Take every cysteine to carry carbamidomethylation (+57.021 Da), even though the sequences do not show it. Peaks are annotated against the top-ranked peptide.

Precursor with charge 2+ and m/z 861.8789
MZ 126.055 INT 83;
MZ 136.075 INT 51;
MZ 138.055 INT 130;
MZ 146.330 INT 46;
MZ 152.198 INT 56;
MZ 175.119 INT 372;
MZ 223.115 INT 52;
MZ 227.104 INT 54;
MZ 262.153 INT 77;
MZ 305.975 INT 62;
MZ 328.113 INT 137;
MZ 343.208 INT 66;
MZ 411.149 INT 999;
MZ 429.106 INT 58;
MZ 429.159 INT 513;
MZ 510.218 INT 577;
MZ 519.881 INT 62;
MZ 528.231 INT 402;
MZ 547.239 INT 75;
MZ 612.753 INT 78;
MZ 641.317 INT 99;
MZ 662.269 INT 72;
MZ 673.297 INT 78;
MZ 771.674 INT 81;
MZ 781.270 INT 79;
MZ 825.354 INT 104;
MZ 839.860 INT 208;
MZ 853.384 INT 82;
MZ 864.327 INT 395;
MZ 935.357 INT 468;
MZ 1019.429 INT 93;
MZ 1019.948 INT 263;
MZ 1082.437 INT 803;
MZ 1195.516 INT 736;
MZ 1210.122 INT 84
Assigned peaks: [(175.119, "y1 +R"), (547.239, "y4 +EQD"), (662.269, "y5 +D"), (864.327, "y7 +SD"), (935.357, "y8 +A"), (1082.437, "y9 +F"), (1195.516, "y10 +I"), (328.113, "b3 +[+26.0157]-EGD"), (429.159, "b4 +T"), (528.231, "b5 +V"), (641.317, "b6 +I"), (411.149, "b4-H2O"), (510.218, "b5-H2O")]
Sequence: [+26.0157]-EGDTVIFASDDEQDR, high
Monoisotopic mass: 1721.7380 Da
Mass error: +3.0 ppm
Precursor neutral mass: 1721.743 Da

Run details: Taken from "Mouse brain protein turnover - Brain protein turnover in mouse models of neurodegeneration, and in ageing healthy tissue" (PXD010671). Source species: Mus musculus. Sample conditions: medium: heavy lysine (13C6-lysine) diet. Proteins were digested with trypsin. Mass spectrometer Q Exactive, fragmentation HCD.